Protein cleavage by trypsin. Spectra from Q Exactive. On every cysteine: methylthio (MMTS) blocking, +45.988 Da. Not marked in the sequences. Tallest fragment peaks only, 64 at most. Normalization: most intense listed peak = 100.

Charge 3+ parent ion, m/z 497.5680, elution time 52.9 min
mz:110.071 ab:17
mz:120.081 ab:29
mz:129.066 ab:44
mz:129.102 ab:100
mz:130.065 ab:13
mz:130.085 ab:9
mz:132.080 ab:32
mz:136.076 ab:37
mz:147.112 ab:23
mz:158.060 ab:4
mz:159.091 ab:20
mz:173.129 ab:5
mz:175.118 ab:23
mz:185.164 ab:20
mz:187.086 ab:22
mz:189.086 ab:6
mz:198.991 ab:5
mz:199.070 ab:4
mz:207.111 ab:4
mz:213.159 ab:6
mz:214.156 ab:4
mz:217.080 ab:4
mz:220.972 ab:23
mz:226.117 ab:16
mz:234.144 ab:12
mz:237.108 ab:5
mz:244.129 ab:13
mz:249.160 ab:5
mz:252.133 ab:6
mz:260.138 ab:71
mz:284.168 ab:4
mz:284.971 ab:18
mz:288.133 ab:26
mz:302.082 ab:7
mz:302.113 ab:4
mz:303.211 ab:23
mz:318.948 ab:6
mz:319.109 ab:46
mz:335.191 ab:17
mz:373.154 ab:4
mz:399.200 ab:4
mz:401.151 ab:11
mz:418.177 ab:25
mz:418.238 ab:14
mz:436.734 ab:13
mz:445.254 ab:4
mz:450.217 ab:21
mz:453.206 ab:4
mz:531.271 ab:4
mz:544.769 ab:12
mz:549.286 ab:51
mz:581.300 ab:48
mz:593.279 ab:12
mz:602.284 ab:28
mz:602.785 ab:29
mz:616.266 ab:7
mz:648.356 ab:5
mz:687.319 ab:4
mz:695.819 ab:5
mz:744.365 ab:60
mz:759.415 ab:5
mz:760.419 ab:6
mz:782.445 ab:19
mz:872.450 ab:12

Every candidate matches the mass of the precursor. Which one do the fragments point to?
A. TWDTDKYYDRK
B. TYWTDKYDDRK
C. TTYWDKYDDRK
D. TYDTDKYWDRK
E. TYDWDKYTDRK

Candidate A. Matching b and y ions: 10 for A, 3 for B, 3 for C, 3 for D and 3 for E.

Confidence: 0.99
What each peak is: [(147.112, "y1"), (303.211, "y2"), (418.238, "y3"), (581.300, "y4"), (744.365, "y5"), (872.450, "y6"), (436.734, "y6++"), (544.769, "y8++"), (602.284, "y9++"), (288.133, "b2"), (129.102, "y1-H2O"), (130.085, "y1-NH3"), (593.279, "y9-H2O++"), (260.138, "a2"), (136.076, "immonium Y"), (159.091, "immonium W"), (602.785, "y9++ 13C")]